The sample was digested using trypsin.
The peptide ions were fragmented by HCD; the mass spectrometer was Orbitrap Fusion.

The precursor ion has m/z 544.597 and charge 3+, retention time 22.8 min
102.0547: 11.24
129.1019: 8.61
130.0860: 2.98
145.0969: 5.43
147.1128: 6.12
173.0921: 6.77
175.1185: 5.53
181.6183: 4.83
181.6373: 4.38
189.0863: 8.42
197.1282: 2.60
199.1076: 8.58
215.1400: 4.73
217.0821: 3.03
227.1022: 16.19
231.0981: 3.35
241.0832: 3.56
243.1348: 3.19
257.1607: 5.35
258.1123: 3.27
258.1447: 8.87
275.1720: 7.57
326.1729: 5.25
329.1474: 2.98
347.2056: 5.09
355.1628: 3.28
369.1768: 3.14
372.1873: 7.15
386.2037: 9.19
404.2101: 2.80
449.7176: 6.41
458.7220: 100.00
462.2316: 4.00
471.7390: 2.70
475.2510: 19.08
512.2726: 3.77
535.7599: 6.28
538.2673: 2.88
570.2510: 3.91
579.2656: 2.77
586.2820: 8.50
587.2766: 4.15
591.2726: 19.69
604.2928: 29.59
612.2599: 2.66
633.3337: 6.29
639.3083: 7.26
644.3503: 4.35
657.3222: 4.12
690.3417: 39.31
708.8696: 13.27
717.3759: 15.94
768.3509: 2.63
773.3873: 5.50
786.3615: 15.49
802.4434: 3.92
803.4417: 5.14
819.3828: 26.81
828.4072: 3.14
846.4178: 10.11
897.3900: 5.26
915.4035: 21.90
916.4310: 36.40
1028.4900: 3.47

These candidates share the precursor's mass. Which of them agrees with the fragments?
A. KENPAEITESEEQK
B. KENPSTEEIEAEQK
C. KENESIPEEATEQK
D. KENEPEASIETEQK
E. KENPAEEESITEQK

B, sequence KENPSTEEIEAEQK.

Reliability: 0.99
Ion assignments:
102.0547 → Imm-E
129.1019 → y1-H2O
130.0860 → y1-NH3
147.1128 → y1
257.1607 → y2-H2O
258.1447 → b2
275.1720 → y2
329.1474 → int(AEQ)
355.1628 → b3-NH3
372.1873 → b3
386.2037 → y3-H2O
404.2101 → y3
475.2510 → y4
579.2656 → b10++
586.2820 → y5-H2O
604.2928 → y5
639.3083 → b6-H2O
657.3222 → b6
717.3759 → y6
768.3509 → b7-H2O
786.3615 → b7
828.4072 → y7-H2O
846.4178 → y7
897.3900 → b8-H2O
915.4035 → b8
1028.4900 → b9